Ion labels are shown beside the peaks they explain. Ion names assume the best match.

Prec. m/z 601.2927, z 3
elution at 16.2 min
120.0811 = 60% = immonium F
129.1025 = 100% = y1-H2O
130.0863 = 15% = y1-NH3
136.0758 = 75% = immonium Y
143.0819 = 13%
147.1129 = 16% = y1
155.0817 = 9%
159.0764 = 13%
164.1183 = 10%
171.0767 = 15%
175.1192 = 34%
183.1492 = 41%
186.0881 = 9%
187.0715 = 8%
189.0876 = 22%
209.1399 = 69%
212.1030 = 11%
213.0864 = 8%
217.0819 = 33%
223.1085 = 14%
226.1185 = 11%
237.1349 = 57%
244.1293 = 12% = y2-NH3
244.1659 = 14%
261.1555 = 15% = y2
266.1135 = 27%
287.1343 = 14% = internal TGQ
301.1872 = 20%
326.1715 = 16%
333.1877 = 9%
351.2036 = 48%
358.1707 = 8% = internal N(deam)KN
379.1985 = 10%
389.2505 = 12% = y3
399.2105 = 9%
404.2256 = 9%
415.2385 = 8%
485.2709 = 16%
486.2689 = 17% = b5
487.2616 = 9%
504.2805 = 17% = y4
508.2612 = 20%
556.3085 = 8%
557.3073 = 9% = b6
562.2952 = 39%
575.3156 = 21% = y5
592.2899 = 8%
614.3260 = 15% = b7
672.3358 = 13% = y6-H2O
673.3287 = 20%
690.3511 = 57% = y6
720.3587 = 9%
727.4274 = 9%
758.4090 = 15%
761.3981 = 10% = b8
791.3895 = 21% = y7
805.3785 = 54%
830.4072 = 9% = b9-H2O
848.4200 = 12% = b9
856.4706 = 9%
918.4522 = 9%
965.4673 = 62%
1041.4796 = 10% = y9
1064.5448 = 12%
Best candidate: KTGQAAGFSYTDAN(deam)KNK - probable
Mods: deamidation on N14; Calculated mass: 1800.8642 Da; Intensity explained: 39%; Cleavages seen: 12 of 16; From protein: Cytochrome c, somatic (Cycs, P62897); Taxon: Mus musculus; Neutral mass: 1800.856 Da; Residues whose order the peaks leave open: K1-A5

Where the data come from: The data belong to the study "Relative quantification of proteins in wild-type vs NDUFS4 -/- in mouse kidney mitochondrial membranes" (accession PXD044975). The sample was obtained from Mus musculus. Experimental condition: material: kidney mitochondrial membranes; genotype: wild type; health: healthy; time: age 4-5 weeks. Cleavage enzyme: trypsin. Measured on Q Exactive HF (HCD).